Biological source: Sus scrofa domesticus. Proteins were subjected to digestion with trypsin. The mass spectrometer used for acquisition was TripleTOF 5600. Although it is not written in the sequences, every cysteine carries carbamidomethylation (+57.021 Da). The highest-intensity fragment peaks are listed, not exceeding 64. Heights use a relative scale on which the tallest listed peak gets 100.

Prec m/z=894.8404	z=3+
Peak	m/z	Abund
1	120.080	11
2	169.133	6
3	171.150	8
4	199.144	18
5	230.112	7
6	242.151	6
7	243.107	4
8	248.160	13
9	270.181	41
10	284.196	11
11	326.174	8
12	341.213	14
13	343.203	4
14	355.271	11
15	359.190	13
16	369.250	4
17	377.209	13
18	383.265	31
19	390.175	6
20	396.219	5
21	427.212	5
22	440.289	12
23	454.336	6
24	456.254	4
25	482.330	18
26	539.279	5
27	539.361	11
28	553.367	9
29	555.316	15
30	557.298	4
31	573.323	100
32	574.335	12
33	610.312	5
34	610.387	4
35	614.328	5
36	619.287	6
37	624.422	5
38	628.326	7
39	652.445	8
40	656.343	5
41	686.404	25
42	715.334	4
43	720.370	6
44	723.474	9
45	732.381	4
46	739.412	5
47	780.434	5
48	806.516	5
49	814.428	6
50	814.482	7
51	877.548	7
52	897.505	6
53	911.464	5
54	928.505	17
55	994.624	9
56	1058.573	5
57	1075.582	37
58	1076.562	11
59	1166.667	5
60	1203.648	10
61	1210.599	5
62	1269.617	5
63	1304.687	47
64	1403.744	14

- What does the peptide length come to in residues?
  It contains 26 residues.

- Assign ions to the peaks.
  120.080 = immonium F; 171.150 = a2; 199.144 = b2; 230.112 = internal-TQ; 242.151 = internal-QL; 243.107 = internal-NQ; 248.160 = y2; 270.181 = b3; 284.196 = internal-VAL; 355.271 = a4; 359.190 = y3-H2O; 377.209 = y3; 383.265 = b4; 390.175 = internal-QFN; 454.336 = a5; 456.254 = y8-NH3^2+; 482.330 = b5; 539.361 = b6; 555.316 = y5-H2O; 573.323 = y5; 652.445 = b7; 686.404 = y6; 723.474 = b8; 806.516 = b9-H2O; 814.482 = y7; 877.548 = b10-H2O; 928.505 = y8; 994.624 = b11; 1058.573 = y9-NH3; 1075.582 = y9; 1166.667 = b13; 1203.648 = y10; 1304.687 = y11; 1403.744 = y12

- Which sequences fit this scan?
  VVALVGIATAVDGLVTQFNQLPVETK
Confidence in the match: near certain, 99%